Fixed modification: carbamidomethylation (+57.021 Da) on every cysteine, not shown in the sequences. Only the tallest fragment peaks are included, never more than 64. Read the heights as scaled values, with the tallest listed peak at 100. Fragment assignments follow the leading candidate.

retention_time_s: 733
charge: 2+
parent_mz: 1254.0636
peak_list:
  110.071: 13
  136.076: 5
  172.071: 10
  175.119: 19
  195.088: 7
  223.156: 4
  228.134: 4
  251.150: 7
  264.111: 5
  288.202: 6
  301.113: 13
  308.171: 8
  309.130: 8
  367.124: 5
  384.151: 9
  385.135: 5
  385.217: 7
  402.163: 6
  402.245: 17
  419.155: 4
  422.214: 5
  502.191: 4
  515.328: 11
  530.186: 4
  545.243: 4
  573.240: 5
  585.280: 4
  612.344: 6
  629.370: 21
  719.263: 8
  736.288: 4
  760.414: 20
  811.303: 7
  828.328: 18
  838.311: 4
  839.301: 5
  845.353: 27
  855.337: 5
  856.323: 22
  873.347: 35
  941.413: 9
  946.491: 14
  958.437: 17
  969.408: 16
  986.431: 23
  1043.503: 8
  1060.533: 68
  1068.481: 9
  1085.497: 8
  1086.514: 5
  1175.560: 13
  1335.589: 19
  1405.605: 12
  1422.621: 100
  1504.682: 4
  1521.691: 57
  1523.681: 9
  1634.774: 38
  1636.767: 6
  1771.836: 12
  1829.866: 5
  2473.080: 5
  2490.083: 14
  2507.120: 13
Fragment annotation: y(1) (175.119); y(2) (288.202); y(3) (402.245); y(4) (515.328); y(5) (629.370); y(6) (760.414); y(7) (946.491); y(8) (1060.533); y(9) (1175.560); y(10) (1335.589); y(11) (1422.621); y(12) (1521.691); y(13) (1634.774); y(14) (1771.836); b(2) (172.071); b(3) (301.113); b(4) (402.163); b(7) (736.288); b(8) (873.347); b(9) (986.431); b(10) (1085.497); y(3)-NH3 (385.217); y(5)-NH3 (612.344); y(8)-NH3 (1043.503); y(11)-NH3 (1405.605); b(4)-H2O (384.151); b(4)-NH3 (385.135); b(7)-NH3 (719.263); b(8)-H2O (855.337); b(8)-NH3 (856.323); b(9)-NH3 (969.408); b(10)-NH3 (1068.481); a(8) (845.353); a(9) (958.437); precursor (2507.120); int(GH) (195.088); int(HL-CO) (223.156); int(NI) (228.134); int(HL) (251.150); int(GHL) (308.171); int(NGH) (309.130); int(NGHL) (422.214); imm. H (110.071); imm. Y (136.076)
Likeliest peptide: NGETYNGHLVSCDNWMNINLR
Confidence: confident
Next best: -
Modifications: only the fixed ones
Formula: C105H159N33O35S2
Explained intensity: 85%
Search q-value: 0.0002
Observed mass: 2506.113 Da

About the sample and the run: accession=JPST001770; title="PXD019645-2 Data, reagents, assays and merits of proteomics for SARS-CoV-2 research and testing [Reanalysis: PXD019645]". The peptides result from digestion with trypsin. Acquisition instrument: Orbitrap Fusion Lumos.